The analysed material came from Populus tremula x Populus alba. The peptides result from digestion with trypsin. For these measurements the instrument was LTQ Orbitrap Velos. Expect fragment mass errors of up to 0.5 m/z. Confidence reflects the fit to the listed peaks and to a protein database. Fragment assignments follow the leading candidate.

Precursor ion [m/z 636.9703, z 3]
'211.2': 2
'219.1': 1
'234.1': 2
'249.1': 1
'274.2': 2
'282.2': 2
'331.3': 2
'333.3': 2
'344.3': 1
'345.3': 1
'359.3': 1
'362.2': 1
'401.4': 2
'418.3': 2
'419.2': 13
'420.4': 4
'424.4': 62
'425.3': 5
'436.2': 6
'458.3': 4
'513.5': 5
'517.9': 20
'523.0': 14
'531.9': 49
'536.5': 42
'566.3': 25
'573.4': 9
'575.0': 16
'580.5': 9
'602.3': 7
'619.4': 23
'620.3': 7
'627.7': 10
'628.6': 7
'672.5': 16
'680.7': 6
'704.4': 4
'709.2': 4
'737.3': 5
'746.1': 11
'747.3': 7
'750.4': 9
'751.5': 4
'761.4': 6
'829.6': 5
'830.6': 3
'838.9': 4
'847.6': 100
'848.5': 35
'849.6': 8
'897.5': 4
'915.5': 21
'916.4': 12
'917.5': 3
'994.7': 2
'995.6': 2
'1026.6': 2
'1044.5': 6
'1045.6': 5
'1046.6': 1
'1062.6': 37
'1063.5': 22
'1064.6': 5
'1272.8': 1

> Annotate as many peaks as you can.
y2 +SK 234.1; y3 +Q 362.2; y4 +G 419.2; y5 +F 566.3; y7 +LA 750.4; y8 +P 847.6; y8 2+ 424.4; y11 2+ +PGF 575.0; y14 2+ +PGG 680.7; b5 436.2; b9 704.4; b10 +G 761.4; b12 +PG 915.5; b12 2+ 458.3; b13 +F 1062.6; b13 2+ 531.9; b14 2+ +P 580.5; b16 2+ +LA 672.5; b17 2+ +F 746.1; y6-H2O 619.4; b5-H2O 418.3; b12-H2O 897.5; b13-H2O 1044.5; b13-H2O 2+ 523.0; b15-H2O 2+ 627.7; y4 iso1 420.4; y7 iso1 751.5; y8 iso1 848.5; b12 iso1 916.4; b13 iso1 1063.5

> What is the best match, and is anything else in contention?
SSGGM(+15.99)GGPGGPGFPLAFGQSK [firm]

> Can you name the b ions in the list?
b5, b9, b10, b12, b13, b14, b16 and b17.

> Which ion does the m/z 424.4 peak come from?
For m/z 424.4, the assignment is y8 2+: the last 8 residues (PLAFGQSK), charge 2+.

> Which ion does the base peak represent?
The signal at m/z 847.6 corresponds to y8, namely the last 8 residues (PLAFGQSK), charge 1+.

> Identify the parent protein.
AAA+ ATPase domain-containing protein (POPTR_014G139500, A0A2K1XVD6, Populus trichocarpa), residues 223 to 243 (other genes whose proteins hold it: 4).